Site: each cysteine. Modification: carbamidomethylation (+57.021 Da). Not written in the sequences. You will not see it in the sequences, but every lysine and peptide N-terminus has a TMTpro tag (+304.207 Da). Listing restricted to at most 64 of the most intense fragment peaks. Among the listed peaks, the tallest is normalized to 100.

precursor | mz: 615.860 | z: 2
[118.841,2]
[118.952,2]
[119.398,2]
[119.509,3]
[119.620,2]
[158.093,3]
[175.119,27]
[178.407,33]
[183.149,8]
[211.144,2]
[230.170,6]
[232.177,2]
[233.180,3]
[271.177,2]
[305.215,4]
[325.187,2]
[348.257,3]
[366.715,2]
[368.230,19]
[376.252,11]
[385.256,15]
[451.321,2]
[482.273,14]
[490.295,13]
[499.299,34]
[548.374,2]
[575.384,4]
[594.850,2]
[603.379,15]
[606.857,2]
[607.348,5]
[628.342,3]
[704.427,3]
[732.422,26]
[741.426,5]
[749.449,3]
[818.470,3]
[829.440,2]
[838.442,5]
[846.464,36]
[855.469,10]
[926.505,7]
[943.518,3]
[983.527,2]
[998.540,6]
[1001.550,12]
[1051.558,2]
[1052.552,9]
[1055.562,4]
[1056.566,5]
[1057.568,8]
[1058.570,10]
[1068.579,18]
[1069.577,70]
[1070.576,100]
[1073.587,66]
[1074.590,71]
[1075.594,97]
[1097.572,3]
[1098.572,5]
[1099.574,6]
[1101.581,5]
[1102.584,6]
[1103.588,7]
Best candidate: ANLENPIR (99%)
Chemical formula: C47[13C]7H92N14[15N]2O16; Matched intensity: 31%; Bonds covered: 7 of 7; Observed mass: 1229.705 Da; Order taken from the database: none
Assigned peaks: y1-NH3 158.093; y1 175.119; y2-NH3 271.177; cleaved tag 305.215; NPI internal 325.187; a1 348.257; y3-NH3 368.230; b1 376.252; y3 385.256; y4-NH3 482.273; b2 490.295; y4 499.299; a3 575.384; b3 603.379; p-H2O^2 606.857; p-NH3^2 607.348; y5 628.342; a4 704.427; b4 732.422; y6 741.426; a5 818.470; b5-NH3 829.440; y7-NH3 838.442; b5 846.464; y7 855.469; b6 943.518

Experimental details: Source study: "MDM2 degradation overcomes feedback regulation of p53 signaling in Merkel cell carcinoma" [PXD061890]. The sample was sourced from Homo sapiens. The study tests whether degrading MDM2 (KTX-049, KT-253) activates p53 more potently than inhibiting it (DS-3032) in Merkel cell carcinoma. In this dataset, virus-positive MCC cell lines MKL-1 and WaGa were treated in triplicate with DMSO, KTX-049 or DS-3032 for 1 or 24 h. Their proteomes were profiled by TMT multiplexing, with each run being one fraction of a cell-line plex. The peptides come from proteins digested with trypsin. Instrument = Orbitrap Fusion Lumos; fragmentation = HCD.